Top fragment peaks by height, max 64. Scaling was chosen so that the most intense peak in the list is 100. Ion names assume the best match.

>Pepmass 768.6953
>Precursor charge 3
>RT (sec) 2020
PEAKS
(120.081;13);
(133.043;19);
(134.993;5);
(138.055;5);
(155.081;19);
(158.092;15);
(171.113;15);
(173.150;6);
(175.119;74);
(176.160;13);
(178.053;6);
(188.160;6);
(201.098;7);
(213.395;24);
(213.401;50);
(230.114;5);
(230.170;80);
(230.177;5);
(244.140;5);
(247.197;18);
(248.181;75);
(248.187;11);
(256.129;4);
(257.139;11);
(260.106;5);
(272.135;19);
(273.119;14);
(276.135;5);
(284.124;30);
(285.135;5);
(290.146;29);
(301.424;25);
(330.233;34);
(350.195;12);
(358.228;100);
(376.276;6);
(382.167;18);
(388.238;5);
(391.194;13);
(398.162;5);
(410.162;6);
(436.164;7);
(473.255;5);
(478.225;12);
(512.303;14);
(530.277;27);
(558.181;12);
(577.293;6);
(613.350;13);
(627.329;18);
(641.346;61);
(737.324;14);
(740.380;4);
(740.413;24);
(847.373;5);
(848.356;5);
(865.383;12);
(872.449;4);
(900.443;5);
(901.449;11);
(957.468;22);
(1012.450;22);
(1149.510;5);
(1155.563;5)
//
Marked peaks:
y1 +R 175.12
y2 +N(deam) 290.15
y3 +T 391.19
y4 +S 478.23
y5 +V 577.29
y6 +C(cam) 737.32
y7 +Q 865.38
y8 +F 1012.45
y9 +H 1149.51
b1 +(tmt)-Q 358.23
b3 +PG 512.30
b4 +E 641.35
b5 +V 740.41
b6 +C(cam) 900.44
b7 +G 957.47
b9 +PT 1155.56
y1-NH3 158.09
y2-H2O 272.14
y2-NH3 273.12
y7-H2O 847.37
y7-NH3 848.36
a1 330.23
a4 613.35
a6 872.45
internal-PG 155.08
internal-GPT 256.13
internal-HF-CO 257.14
internal-VC(cam) 260.11
internal-FQ 276.14
internal-PGE 284.12
internal-HF 285.14
internal-FQC(cam) 436.16
imm F 120.08
imm C(cam) 133.04
tag ion 230.17
Suggested sequence: (tmt)-QPGEVC(cam)GPTHFQC(cam)VSTN(deam)R
Estimated probability: 0.99
Precursor error: +0.6 ppm | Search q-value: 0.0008 | Protein's organism: Mus musculus

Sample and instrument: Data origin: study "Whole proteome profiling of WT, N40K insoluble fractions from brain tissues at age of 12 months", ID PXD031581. Origin (species): Mus musculus. Cleavage enzyme: trypsin. Mass spectrometer Q Exactive HF, fragmentation HCD.